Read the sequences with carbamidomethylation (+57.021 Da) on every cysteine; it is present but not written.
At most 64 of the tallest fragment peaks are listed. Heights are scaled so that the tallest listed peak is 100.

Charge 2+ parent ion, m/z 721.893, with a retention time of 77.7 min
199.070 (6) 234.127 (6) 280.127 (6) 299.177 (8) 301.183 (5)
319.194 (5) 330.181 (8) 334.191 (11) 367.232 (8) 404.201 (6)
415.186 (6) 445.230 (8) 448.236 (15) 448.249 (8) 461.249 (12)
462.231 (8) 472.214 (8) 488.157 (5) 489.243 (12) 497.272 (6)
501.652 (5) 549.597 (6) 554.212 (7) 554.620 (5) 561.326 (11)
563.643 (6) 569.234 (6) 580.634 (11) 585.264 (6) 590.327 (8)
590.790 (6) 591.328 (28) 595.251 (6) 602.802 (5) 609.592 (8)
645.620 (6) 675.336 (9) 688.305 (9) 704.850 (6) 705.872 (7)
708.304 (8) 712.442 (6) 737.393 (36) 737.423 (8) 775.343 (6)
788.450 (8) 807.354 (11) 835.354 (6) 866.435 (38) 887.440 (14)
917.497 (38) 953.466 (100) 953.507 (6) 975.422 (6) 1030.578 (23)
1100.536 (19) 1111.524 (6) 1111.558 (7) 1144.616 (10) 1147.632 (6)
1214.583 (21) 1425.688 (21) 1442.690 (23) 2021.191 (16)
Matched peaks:
  319.194 y3 +ATK
  448.236 y4 +E
  561.326 y5 +L
  788.450 y7 +NL
  917.497 y8 +E
  1030.578 y9 +L
  1144.616 y10 +N
  299.177 b3 +ANL
  301.183 y3-H2O
Assignment: ANLNLENLLEATK (99%)
Mods: none; Theoretical neutral mass: 1441.7777 Da; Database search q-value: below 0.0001; Species: Bos taurus; Measured neutral mass: 1441.771 Da
Further peaks fit a co-eluting peptide: AGVNFSEFTGVWK (2+, m/z 721.36): b5 489.243, y5 590.327, y6 737.393, y7 866.435, y8 953.466, y9 1100.536, y10 1214.583

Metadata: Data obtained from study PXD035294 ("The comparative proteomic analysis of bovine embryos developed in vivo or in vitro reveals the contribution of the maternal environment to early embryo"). Taxonomy: Bos taurus. The sample: material: pool of 4 embryos; time: 8-12 cell stage. The protease used was trypsin. The data come from timsTOF.